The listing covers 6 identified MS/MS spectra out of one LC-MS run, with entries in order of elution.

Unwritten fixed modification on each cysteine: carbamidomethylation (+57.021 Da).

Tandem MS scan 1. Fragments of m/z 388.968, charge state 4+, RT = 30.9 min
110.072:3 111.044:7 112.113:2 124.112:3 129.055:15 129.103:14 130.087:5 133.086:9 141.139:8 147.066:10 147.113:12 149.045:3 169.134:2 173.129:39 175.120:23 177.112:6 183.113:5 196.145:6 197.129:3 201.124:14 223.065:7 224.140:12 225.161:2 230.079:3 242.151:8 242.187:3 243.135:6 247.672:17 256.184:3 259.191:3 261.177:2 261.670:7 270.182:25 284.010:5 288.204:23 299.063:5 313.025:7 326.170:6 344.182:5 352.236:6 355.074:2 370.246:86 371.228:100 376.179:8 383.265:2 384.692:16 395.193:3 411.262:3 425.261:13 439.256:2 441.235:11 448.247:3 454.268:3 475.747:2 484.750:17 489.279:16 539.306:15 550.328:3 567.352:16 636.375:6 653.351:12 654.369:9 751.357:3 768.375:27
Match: KLETLSLN[Deamidated]NNHLR
Confidence: 90%
Also possible: KLETLSLNN[Deamidated]NHLR (prob. 5%)
The doubt is over which residue is modified.
Protein match: Leucine-rich repeat-containing protein 57 (LRRC57, Q8N9N7) | Measured neutral mass: 1551.843 Da
Peak annotations under the best match: 175.12 [y1+], 288.20 [y2+], 425.26 [y3+], 539.31 [y4+], 653.35 [y5+], 768.38 [y6+], 384.69 [y6++], 441.24 [y7++], 484.75 [y8++], 242.19 [b2+], 371.23 [b3+], 751.36 [y6-NH3+], 376.18 [y6-NH3++], 475.75 [y8-H2O++], 225.16 [b2-NH3+], 177.11 [b3-H2O++], 454.27 [b4-H2O+], 567.35 [b5-H2O+], 173.13 [int. LS-CO], 183.11 [int. LS-H2O], 201.12 [int. LS], 230.08 [int. N[Deamidated]N], 243.14 [int. LE], 326.17 [int. LET-H2O], 344.18 [int. LET], 110.07 [imm H]

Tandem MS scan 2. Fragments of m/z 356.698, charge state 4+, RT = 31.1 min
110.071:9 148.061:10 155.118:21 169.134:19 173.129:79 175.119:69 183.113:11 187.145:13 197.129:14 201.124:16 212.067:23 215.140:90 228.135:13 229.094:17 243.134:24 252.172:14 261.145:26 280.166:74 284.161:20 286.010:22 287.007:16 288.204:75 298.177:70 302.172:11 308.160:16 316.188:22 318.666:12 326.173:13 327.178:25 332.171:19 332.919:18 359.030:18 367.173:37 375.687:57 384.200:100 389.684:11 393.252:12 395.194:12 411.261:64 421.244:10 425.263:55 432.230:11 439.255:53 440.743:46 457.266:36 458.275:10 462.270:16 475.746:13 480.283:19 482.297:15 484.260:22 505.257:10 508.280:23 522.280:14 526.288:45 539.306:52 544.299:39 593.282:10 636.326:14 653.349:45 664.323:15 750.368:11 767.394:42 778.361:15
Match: LETLSLNNNHLR
Confidence: 99%
Protein match: Leucine-rich repeat-containing protein 57 (LRRC57, Q8N9N7) | Measured neutral mass: 1422.763 Da
Peak annotations: 175.12 [y1+], 288.20 [y2+], 425.26 [y3+], 539.31 [y4+], 653.35 [y5+], 327.18 [y5++], 767.39 [y6+], 384.20 [y6++], 440.74 [y7++], 484.26 [y8++], 243.13 [b2+], 457.27 [b4+], 544.30 [b5+], 522.28 [y4-NH3+], 636.33 [y5-NH3+], 318.67 [y5-NH3++], 750.37 [y6-NH3+], 375.69 [y6-NH3++], 432.23 [y7-NH3++], 475.75 [y8-NH3++], 326.17 [b3-H2O+], 439.26 [b4-H2O+], 526.29 [b5-H2O+], 215.14 [a2+], 316.19 [a3+], 173.13 [int. LS-CO], 183.11 [int. LS-H2O], 201.12 [int. LS], 228.14 [int. LN], 229.09 [int. NN], 284.16 [int. TLS-H2O], 302.17 [int. TLS], 110.07 [imm H]

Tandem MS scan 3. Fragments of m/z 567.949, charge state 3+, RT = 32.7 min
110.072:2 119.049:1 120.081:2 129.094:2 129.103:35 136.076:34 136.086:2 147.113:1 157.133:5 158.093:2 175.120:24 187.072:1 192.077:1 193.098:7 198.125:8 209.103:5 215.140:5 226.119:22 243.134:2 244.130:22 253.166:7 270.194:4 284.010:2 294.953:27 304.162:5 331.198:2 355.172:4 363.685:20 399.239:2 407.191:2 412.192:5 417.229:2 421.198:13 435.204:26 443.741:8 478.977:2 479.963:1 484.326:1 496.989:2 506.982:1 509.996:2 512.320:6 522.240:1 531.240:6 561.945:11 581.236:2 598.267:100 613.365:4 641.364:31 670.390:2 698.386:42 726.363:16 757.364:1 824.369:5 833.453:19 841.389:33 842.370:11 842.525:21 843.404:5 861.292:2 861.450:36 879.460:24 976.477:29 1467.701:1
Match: LRELEGYDKYMER
Confidence: 99%
Protein match: Leucine-rich repeat-containing protein 57 (LRRC57, Q8N9N7) | Measured neutral mass: 1700.825 Da
Peak annotations: 175.12 [y1+], 304.16 [y2+], 435.20 [y3+], 598.27 [y4+], 726.36 [y5+], 363.69 [y5++], 841.39 [y6+], 421.20 [y6++], 531.24 [y8++], 270.19 [b2+], 399.24 [b3+], 512.32 [b4+], 641.36 [b5+], 698.39 [b6+], 861.45 [b7+], 976.48 [b8+], 158.09 [y1-NH3+], 581.24 [y4-NH3+], 355.17 [y5-NH3++], 824.37 [y6-NH3+], 412.19 [y6-H2O++], 522.24 [y8-H2O++], 253.17 [b2-NH3+], 484.33 [a4+], 613.37 [a5+], 670.39 [a6+], 833.45 [a7+], 561.95 [p-H2O+++], 187.07 [int. EG], 215.14 [int. EL-CO], 243.13 [int. EL], 244.13 [int. DK], 407.19 [int. YDK], 136.08 [imm Y]

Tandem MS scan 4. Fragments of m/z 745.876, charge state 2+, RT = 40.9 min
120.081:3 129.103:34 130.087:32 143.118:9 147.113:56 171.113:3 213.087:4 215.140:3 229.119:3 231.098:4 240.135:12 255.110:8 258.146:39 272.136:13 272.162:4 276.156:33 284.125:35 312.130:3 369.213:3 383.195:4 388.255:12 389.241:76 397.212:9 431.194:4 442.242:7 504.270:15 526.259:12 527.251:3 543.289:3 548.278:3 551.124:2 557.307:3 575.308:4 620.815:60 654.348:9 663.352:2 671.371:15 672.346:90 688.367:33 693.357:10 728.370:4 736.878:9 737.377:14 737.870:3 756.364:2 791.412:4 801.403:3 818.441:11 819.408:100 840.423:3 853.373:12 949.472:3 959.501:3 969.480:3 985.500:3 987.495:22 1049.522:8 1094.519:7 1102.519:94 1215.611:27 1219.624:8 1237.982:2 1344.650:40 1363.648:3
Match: DRGLTEFPADLQ[Deamidated]K
Confidence: 90%
Protein match: Leucine-rich repeat-containing protein 57 (LRRC57, Q8N9N7) | Measured neutral mass: 1489.737 Da
Peak annotations: 147.11 [y1+], 276.16 [y2+], 389.24 [y3+], 504.27 [y4+], 575.31 [y5+], 1049.52 [y9+], 1219.62 [y11+], 688.37 [y12++], 272.14 [b2+], 442.24 [b4+], 543.29 [b5+], 819.41 [b7+], 987.50 [b9+], 1102.52 [b10+], 1215.61 [b11+], 1344.65 [b12+], 129.10 [y1-H2O+], 130.09 [y1-NH3+], 258.15 [y2-H2O+], 654.35 [y6-H2O+], 255.11 [b2-NH3+], 312.13 [b3-NH3+], 526.26 [b5-NH3+], 969.48 [b9-H2O+], 791.41 [a7+], 959.50 [a9+], 736.88 [p-H2O++], 737.38 [p-NH3++], 143.12 [int. GL-CO], 171.11 [int. GL], 213.09 [int. TE-H2O], 215.14 [int. LT], 229.12 [int. DL], 231.10 [int. TE], 272.16 [int. GLT], 284.13 [int. PAD], 397.21 [int. PADL], 431.19 [int. FPAD], 120.08 [imm F]

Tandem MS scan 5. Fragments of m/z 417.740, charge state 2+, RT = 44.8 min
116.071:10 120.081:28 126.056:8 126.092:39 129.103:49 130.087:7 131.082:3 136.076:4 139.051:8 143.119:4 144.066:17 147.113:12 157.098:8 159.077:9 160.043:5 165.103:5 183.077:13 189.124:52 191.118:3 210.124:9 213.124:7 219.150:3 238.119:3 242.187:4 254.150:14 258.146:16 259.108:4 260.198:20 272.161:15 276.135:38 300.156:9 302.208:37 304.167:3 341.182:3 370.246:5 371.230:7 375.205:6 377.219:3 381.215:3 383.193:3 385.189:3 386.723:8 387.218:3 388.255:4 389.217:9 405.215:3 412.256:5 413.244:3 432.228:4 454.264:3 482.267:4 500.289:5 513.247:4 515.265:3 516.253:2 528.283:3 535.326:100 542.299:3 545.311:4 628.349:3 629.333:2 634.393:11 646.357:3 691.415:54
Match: [Acetyl]-TGVFQLK
Confidence: 99%
Protein match: Leucine-rich repeat-containing protein 57 (LRRC57, Q8N9N7) | Measured neutral mass: 833.465 Da
Peak annotations: 147.11 [y1+], 260.20 [y2+], 388.26 [y3+], 535.33 [y4+], 634.39 [y5+], 691.42 [y6+], 144.07 [b1+], 300.16 [b3+], 129.10 [y1-H2O+], 130.09 [y1-NH3+], 242.19 [y2-H2O+], 370.25 [y3-H2O+], 371.23 [y3-NH3+], 183.08 [b2-H2O+], 116.07 [a1+], 272.16 [a3+], 157.10 [int. GV], 276.14 [int. FQ], 304.17 [int. GVF], 375.21 [int. VFQ], 389.22 [int. FQL], 432.23 [int. GVFQ], 120.08 [imm F]

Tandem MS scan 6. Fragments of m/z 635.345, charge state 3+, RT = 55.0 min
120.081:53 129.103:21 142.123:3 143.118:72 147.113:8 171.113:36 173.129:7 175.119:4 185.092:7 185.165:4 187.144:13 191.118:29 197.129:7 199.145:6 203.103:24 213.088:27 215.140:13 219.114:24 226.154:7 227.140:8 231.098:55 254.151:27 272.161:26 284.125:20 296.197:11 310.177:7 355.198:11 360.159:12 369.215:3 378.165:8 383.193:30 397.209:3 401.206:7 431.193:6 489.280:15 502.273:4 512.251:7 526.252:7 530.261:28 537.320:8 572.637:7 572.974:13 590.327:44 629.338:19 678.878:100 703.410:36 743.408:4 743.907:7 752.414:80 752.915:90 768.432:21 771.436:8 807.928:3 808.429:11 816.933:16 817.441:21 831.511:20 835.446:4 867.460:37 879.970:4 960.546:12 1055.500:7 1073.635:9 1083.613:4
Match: GLTEFPADLQ[Deamidated]KLTSNLR
Confidence: 99%
Protein match: Leucine-rich repeat-containing protein 57 (LRRC57, Q8N9N7) | Measured neutral mass: 1903.013 Da
Peak annotations: 175.12 [y1+], 489.28 [y4+], 590.33 [y5+], 703.41 [y6+], 831.51 [y7+], 960.55 [y8+], 1073.64 [y9+], 537.32 [y9++], 678.88 [y12++], 752.41 [y13++], 816.93 [y14++], 867.46 [y15++], 171.11 [b2+], 272.16 [b3+], 401.21 [b4+], 743.41 [y13-H2O++], 743.91 [y13-NH3++], 807.93 [y14-H2O++], 808.43 [y14-NH3++], 254.15 [b3-H2O+], 383.19 [b4-H2O+], 530.26 [b5-H2O+], 1055.50 [b10-H2O+], 143.12 [a2+], 629.34 [p-H2O+++], 187.14 [int. LT-CO], 197.13 [int. LT-H2O], 203.10 [int. TE-CO], 213.09 [int. TE-H2O], 215.14 [int. LT], 231.10 [int. TE], 284.13 [int. PAD], 360.16 [int. TEF-H2O], 378.17 [int. TEF], 397.21 [int. PADL], 431.19 [int. FPAD], 526.25 [int. PADLQ[Deamidated]], 120.08 [imm F], 752.92 [y13++ 13C], 817.44 [y14++ 13C]

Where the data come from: The sample comes from Homo sapiens. The enzyme used for digestion was trypsin. The spectra were recorded with HCD fragmentation.